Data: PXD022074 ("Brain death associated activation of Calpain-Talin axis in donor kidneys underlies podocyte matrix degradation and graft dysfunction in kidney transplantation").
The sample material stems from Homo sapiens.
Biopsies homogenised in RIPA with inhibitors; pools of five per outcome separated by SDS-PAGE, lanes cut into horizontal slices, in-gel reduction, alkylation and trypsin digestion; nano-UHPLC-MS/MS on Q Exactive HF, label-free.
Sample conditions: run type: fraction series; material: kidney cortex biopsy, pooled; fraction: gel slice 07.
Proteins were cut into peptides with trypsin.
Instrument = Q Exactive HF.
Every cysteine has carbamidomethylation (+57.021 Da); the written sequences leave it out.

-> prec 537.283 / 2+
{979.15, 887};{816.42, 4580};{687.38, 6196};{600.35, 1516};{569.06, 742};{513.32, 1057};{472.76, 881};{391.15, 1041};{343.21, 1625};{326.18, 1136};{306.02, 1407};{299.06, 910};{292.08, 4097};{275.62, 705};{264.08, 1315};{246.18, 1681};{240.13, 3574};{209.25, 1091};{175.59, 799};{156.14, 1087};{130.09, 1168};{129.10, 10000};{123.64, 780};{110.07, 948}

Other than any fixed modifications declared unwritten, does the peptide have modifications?
The answer is no.

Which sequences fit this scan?
EKESSAVPAR [high]

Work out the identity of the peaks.
240.13 [b2-H2O]; 326.18 [y3-NH3]; 343.21 [y3]; 472.76 [y9(2+)]; 513.32 [y5]; 600.35 [y6]; 687.38 [y7]; 816.42 [y8]

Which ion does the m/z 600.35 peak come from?
m/z 600.35 = y6; the last 6 residues (SAVPAR), charge 1+.

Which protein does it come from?
GRIP1-associated protein 1 (GRIPAP1, Q4V328), residues 678 to 687.

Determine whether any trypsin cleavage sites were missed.
1 (after K2).